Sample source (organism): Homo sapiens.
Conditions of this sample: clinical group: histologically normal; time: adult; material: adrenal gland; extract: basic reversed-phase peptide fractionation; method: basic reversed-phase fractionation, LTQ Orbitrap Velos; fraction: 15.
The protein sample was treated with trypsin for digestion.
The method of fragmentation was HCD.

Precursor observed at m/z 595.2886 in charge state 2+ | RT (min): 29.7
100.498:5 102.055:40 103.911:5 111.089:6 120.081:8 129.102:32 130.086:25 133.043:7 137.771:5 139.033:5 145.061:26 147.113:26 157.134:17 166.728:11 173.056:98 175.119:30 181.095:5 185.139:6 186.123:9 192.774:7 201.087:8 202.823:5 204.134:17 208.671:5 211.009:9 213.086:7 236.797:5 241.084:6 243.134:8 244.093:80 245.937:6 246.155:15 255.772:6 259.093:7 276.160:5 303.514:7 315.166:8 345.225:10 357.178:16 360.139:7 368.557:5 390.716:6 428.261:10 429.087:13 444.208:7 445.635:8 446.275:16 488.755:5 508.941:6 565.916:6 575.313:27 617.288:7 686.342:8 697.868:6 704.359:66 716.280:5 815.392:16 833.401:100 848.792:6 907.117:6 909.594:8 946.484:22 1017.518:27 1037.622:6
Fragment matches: 102.055 is imm. E | 145.061 is a1+ | 173.056 is b1+ | 175.119 is y1+ | 241.084 is EE-H2O internal | 243.134 is LE internal | 244.093 is b2+ | 246.155 is y2+ | 259.093 is EE internal | 345.225 is y3+ | 357.178 is b3+ | 360.139 is EET internal | 428.261 is y4-H2O+ | 446.275 is y4+ | 575.313 is y5+ | 686.342 is y6-H2O+ | 704.359 is y6+ | 815.392 is y7-H2O+ | 833.401 is y7+ | 946.484 is y8+ | 1017.518 is y9+
First choice: [+43.0058]-EALEEETVAR
Probability correct: 0.99
Other possibilities: none close
Calculated mass: 1188.5622 Da; Explained intensity: 63%; Organism: Homo sapiens